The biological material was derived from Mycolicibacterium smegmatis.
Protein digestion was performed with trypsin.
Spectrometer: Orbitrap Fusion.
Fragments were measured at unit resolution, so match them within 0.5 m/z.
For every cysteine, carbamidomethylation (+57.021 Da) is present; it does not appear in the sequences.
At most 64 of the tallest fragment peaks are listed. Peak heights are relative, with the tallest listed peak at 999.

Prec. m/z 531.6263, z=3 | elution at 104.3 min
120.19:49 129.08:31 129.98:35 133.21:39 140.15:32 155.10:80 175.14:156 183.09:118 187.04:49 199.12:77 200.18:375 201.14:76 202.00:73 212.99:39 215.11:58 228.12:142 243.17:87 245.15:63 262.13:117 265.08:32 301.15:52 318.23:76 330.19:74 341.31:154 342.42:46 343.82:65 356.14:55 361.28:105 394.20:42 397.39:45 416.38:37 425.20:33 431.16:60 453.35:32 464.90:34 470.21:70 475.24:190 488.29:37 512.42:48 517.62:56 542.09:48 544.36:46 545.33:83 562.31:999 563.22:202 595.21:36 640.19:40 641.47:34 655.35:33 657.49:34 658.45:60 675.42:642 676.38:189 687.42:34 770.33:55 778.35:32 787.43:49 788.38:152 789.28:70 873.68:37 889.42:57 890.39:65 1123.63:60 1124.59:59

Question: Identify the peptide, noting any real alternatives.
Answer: NLLESFTLLSNVSR
Match probability: 0.99

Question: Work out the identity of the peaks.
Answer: [(562.31, "y(5)"), (675.42, "y(6)"), (200.18, "a(2)"), (563.22, "y(5) isotope"), (475.24, "y(4)"), (175.14, "y(1)"), (341.31, "b(3)"), (788.38, "y(7)"), (228.12, "b(2)"), (262.13, "y(2)"), (361.28, "y(3)"), (545.33, "y(5)-NH3"), (470.21, "b(4)"), (789.28, "y(7) isotope"), (245.15, "y(2)-NH3"), (1123.63, "y(10)"), (889.42, "y(8)"), (120.19, "imm. F"), (787.43, "b(7)-H2O"), (544.36, "y(5)-H2O"), (687.42, "b(6)-NH3")]

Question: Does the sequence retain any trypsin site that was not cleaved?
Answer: Count: 0.